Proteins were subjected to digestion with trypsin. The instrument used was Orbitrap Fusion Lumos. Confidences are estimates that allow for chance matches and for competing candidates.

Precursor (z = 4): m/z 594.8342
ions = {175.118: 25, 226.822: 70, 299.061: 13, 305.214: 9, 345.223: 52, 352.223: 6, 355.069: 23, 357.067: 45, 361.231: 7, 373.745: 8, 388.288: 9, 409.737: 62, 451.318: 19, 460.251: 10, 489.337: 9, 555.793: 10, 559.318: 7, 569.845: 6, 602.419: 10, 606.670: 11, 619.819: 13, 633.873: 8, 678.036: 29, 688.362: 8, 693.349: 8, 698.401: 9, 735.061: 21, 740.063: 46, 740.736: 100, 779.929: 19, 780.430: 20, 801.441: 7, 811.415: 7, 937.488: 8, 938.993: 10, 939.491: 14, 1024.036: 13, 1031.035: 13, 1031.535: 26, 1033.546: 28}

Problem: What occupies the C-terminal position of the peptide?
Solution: The residue is arginine (R).

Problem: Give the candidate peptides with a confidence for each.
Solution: [TMTpro]-LREDYEQFK[TMTpro]VDAVR
How sure: very strong

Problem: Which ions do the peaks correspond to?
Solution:
* 175.12 = y1
* 305.21 = tag ion
* 345.22 = y3
* 352.22 = b3 2+
* 409.74 = b4 2+
* 460.25 = y4
* 555.79 = b6 2+
* 559.32 = y5
* 569.85 = y7 2+
* 606.67 = b9 3+
* 619.82 = b7 2+
* 633.87 = y8 2+
* 678.04 = b11 3+
* 693.35 = b8 2+
* 698.40 = y9 2+
* 779.93 = y10 2+
* 780.43 = y10 2+ iso1
* 801.44 = b4-NH3

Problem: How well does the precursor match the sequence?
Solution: m/z calculated: 594.8346. Resulting error: -0.7 ppm.

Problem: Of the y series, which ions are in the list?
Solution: y1, y3, y4, y5, y7, y8, y9 and y10.

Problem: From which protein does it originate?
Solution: Acyl-CoA desaturase (Bd3068, Q6MIT0), residues 314 to 327.

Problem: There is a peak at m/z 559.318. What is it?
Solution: The m/z 559.318 peak is y5, meaning the last 5 residues (VDAVR), charge 1+.